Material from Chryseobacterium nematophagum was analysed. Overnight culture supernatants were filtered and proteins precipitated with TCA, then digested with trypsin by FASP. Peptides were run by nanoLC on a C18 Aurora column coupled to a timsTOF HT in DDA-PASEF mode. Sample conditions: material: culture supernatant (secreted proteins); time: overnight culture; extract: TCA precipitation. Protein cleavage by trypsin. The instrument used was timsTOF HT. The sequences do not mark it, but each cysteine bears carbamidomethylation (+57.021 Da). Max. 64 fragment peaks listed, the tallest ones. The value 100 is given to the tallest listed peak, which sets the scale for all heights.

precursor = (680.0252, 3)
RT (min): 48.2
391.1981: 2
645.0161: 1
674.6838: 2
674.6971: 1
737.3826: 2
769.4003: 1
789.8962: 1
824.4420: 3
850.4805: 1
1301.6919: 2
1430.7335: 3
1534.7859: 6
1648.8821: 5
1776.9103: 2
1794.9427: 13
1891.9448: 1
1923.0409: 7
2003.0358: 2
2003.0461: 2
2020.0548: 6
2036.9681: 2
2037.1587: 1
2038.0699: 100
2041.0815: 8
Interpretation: DKFINGRDEIIEFLSNK
Conf.: secure, 99%
Other contenders: n/a
Elemental formula: C91H144N24O29; Monoisotopic mass: 2037.0531 Da; Intensity explained: 81%; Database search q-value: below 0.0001; Protein match: Nuclear transport factor 2 family protein (D1632_15620, A0A3M7L8C2); Protein positions: 48-64
Annotated peaks: 2038.0699 (precursor); 1794.9427 (y(15)); 1923.0409 (y(16)); 1534.7859 (y(13)); 824.4420 (y(14)^2); 1430.7335 (b(12)); 737.3826 (y(6)); 1776.9103 (y(15)-H2O); 391.1981 (b(3)); 1301.6919 (b(11)); 850.4805 (y(7)); 1891.9448 (b(16))